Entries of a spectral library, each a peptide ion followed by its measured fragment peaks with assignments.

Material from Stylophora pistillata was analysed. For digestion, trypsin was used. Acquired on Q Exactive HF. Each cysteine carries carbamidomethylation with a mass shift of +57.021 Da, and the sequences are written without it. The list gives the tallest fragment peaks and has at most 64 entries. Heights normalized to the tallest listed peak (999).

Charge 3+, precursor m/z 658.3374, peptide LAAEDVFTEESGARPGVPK
#1 [101.071, 155]
#2 [102.055, 119] [immonium E]
#3 [115.087, 143] [AA-CO internal]
#4 [120.081, 670] [immonium F]
#5 [123.080, 132]
#6 [129.102, 370] [y1-H2O+]
#7 [136.075, 164]
#8 [143.081, 118] [AA internal]
#9 [147.113, 344] [y1+]
#10 [155.082, 136] [PG internal]
#11 [157.133, 987] [a2+]
#12 [158.092, 154]
#13 [169.134, 126] [VP-CO internal]
#14 [173.092, 158] [AE-CO internal]
#15 [173.129, 122]
#16 [175.119, 556]
#17 [185.128, 999] [b2+]
#18 [185.165, 155]
#19 [186.087, 161]
#20 [187.108, 223] [DV-CO internal]
#21 [187.144, 133]
#22 [197.128, 117] [VP internal]
#23 [199.181, 153]
#24 [201.087, 235] [AE internal]
#25 [201.123, 240]
#26 [213.609, 181]
#27 [214.118, 201]
#28 [215.102, 162] [DV internal]
#29 [221.128, 183]
#30 [226.155, 175] [y2-H2O+]
#31 [229.118, 157]
#32 [244.165, 878] [y2+]
#33 [245.076, 125] [ED internal]
#34 [246.156, 128]
#35 [256.165, 273] [b3+]
#36 [301.910, 148]
#37 [316.113, 443] [AED internal]
#38 [369.213, 149]
#39 [387.185, 172]
#40 [415.180, 201] [AEDV internal]
#41 [426.260, 154]
#42 [497.308, 165] [y5+]
#43 [541.747, 203]
#44 [614.324, 198] [y12++]
#45 [614.387, 296]
#46 [614.822, 212] [y12++ isotope]
#47 [636.990, 169]
#48 [650.598, 125]
#49 [687.852, 531] [y13++]
#50 [732.415, 170]
#51 [737.386, 203] [y14++]
#52 [775.416, 237]
#53 [781.469, 169] [y8+]
#54 [794.898, 251] [y15++]
#55 [859.924, 147]
#56 [868.500, 278] [y9+]
#57 [894.939, 412] [y17++]
#58 [930.457, 228] [y18++]
#59 [997.537, 202] [y10+]
#60 [1126.579, 291] [y11+]
#61 [1131.542, 139]
#62 [1132.544, 153]
#63 [1227.630, 441] [y12+]
#64 [1374.692, 301] [y13+]
Conf.: near certain

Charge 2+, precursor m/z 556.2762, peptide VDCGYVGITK
#1 [116.660, 38]
#2 [120.081, 42]
#3 [129.102, 256] [y1-H2O+]
#4 [130.086, 66] [y1-NH3+]
#5 [132.732, 33]
#6 [133.043, 411] [immonium C(cam)]
#7 [133.060, 119]
#8 [136.076, 102] [immonium Y]
#9 [143.118, 65]
#10 [147.113, 160] [y1+]
#11 [159.077, 37]
#12 [169.097, 257]
#13 [175.119, 52]
#14 [176.717, 32]
#15 [187.108, 389] [a2+]
#16 [187.144, 60]
#17 [215.102, 429] [b2+]
#18 [218.059, 128] [CG internal]
#19 [230.150, 94] [y2-H2O+]
#20 [242.077, 43]
#21 [248.070, 63] [DC-CO internal]
#22 [248.160, 465] [y2+]
#23 [259.038, 37]
#24 [263.139, 42] [YV internal]
#25 [276.065, 143] [DC internal]
#26 [301.836, 70]
#27 [320.160, 61] [GYV internal]
#28 [323.134, 69]
#29 [333.086, 101] [DCG internal]
#30 [347.139, 43] [a3+]
#31 [353.127, 45]
#32 [361.244, 97] [y3+]
#33 [371.229, 44] [VGIT internal]
#34 [375.133, 71] [b3+]
#35 [377.182, 82] [GYVG internal]
#36 [381.122, 229] [CGY internal]
#37 [418.235, 41]
#38 [418.265, 666] [y4+]
#39 [440.223, 99] [y8-H2O++]
#40 [449.228, 161] [y8++]
#41 [462.271, 76]
#42 [468.154, 68]
#43 [480.189, 40] [CGYV internal]
#44 [490.265, 44]
#45 [496.150, 89] [DCGY internal]
#46 [517.334, 503] [y5+]
#47 [537.210, 58]
#48 [567.222, 48] [a5+]
#49 [585.256, 44]
#50 [595.216, 72] [b5+]
#51 [622.302, 76]
#52 [650.294, 42]
#53 [652.237, 100]
#54 [680.397, 300] [y6+]
#55 [719.406, 32] [y7-H2O+]
#56 [737.341, 38]
#57 [737.418, 999] [y7+]
#58 [765.326, 37]
#59 [844.378, 37]
#60 [880.425, 32] [y8-NH3+]
#61 [897.448, 806] [y8+]
#62 [994.459, 85] [y9-H2O+]
#63 [1012.476, 887] [y9+]
#64 [1012.597, 44]
Conf.: near certain

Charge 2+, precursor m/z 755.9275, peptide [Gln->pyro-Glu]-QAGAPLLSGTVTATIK
#1 [103.334, 66]
#2 [116.650, 42]
#3 [116.654, 66]
#4 [120.081, 184]
#5 [129.102, 311] [y1-H2O+]
#6 [130.065, 38]
#7 [132.727, 63]
#8 [136.076, 86]
#9 [147.113, 100] [y1+]
#10 [147.779, 33]
#11 [152.364, 45]
#12 [157.097, 32]
#13 [159.113, 36]
#14 [171.113, 44]
#15 [175.119, 73]
#16 [176.707, 48]
#17 [176.719, 34]
#18 [183.149, 582] [PL-CO internal]
#19 [186.124, 48]
#20 [201.123, 63] [LS internal]
#21 [205.511, 33]
#22 [211.144, 351] [PL internal]
#23 [228.134, 43]
#24 [260.197, 63] [y2+]
#25 [283.140, 177] [a4+]
#26 [292.925, 34]
#27 [311.135, 517] [b4+]
#28 [324.228, 143] [PLL internal]
#29 [361.244, 73] [y3+]
#30 [380.192, 117] [a5+]
#31 [408.188, 337] [b5+]
#32 [411.260, 40] [PLLS internal]
#33 [432.281, 60] [y4+]
#34 [493.277, 208] [a6+]
#35 [521.273, 302] [b6+]
#36 [533.328, 111] [y5+]
#37 [591.862, 56] [y12-H2O++]
#38 [600.863, 164] [y12++]
#39 [609.458, 44]
#40 [632.394, 65] [y6+]
#41 [634.353, 49] [b7+]
#42 [713.386, 82]
#43 [790.467, 314] [y8+]
#44 [858.968, 37]
#45 [859.487, 80] [y9-H2O+]
#46 [877.499, 930] [y9+]
#47 [972.570, 65] [y10-H2O+]
#48 [990.583, 999] [y10+]
#49 [1068.547, 64]
#50 [1103.668, 93] [y11+]
#51 [1146.701, 38]
#52 [1200.720, 368] [y12+]
#53 [1361.460, 37]
#54 [1426.515, 37]
Conf.: near certain